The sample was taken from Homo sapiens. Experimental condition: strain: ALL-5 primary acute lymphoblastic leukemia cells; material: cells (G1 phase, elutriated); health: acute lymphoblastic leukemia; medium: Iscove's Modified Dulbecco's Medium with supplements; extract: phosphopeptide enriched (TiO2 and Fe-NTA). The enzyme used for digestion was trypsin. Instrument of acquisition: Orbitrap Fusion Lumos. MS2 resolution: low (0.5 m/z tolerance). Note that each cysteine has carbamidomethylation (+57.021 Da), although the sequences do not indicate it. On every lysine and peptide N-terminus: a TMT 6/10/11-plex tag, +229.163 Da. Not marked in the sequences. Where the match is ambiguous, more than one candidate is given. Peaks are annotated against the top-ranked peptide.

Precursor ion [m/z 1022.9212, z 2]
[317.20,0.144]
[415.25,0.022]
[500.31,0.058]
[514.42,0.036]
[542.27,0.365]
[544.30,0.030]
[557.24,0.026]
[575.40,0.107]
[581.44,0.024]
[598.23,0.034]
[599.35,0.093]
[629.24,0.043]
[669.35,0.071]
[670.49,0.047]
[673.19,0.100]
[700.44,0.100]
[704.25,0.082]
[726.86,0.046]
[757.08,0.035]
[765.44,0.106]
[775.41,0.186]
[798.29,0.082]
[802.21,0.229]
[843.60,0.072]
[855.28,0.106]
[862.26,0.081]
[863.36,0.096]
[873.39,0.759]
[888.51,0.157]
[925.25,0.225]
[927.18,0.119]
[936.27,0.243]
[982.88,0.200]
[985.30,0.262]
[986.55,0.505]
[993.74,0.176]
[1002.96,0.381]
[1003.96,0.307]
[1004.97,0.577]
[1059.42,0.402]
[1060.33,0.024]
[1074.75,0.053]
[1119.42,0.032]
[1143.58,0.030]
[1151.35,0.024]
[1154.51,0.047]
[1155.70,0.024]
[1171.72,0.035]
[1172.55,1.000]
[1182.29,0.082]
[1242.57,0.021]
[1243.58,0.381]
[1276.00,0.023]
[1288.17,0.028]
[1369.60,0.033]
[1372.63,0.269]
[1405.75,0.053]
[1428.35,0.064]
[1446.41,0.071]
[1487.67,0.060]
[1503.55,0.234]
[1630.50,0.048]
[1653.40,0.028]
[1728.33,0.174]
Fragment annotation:
  673.19 y6
  802.21 y7
  873.39 y8
  1182.29 y11
  1446.41 y13
  1503.55 y14
  317.20 b1
  542.27 b3
  599.35 b4
  863.36 b6
  1059.42 b8
  1172.55 b9
  1243.58 b10
  1372.63 b11
  1487.67 b12
  704.25 y7-98
  855.28 y8-18
  1428.35 y13-18
  1630.50 y16-98
  765.44 b6-98
  1074.75 b9-98
  1154.51 b9-18
  514.42 a3
  1060.33 b8 13C
  1155.70 b9-18 13C
Proposed sequence: SPQGPS[Phospho]PVLAEDS[Phospho]EGEG (0.99)
Precursor error: +0.0 ppm
Backbone bonds with an ion: 9 of 16
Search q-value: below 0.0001
Source protein: Cell cycle checkpoint control protein RAD9A (RAD9A, Q99638)
Protein positions: 375-391